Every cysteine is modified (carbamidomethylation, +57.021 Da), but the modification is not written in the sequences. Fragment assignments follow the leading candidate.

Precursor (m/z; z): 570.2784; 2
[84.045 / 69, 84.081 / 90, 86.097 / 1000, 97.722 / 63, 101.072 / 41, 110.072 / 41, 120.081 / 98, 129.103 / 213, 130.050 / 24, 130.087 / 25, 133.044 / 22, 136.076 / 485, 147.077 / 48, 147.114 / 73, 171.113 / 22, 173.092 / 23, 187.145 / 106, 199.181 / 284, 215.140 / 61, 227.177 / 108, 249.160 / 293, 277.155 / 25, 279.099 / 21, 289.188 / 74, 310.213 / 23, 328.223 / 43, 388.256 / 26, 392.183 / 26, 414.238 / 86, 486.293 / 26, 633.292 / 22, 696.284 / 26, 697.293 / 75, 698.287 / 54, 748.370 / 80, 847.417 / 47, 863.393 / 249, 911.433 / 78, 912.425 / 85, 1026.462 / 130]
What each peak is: y1 +K (147.114), y3 +AA (289.188), y4 +V (388.256), y7 +MND (748.370), y8 +D (863.393), y9 +Y (1026.462), b2 +IY (277.155), b3 +D (392.183), y1-H2O (129.103), y1-NH3 (130.087), a2 (249.160), internal-VA (171.113), internal-YD (279.099), Imm-K-NH3 (84.081), Imm-L/I (86.097), Imm-Y (136.076)
ID: IYDMNDVAAK (near certain)
PTMs: none; Chemical formula: C49H78N12O17S; Mass error: +8.2 ppm; Matched intensity: 65%; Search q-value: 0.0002; Source protein: DUF1907 domain-containing protein (NEMVEDRAFT_v1g110650, A7SA42); Protein positions: 58-67; Taxon: Nematostella vectensis

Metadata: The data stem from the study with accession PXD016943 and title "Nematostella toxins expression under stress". The sample derives from Nematostella vectensis. Sample conditions: material: whole polyps (3 females pooled); strain: North Carolina population; treatment: control (20 °C, normal conditions). Protein digestion was performed with trypsin. Fragment spectra were generated by HCD and measured on Q Exactive.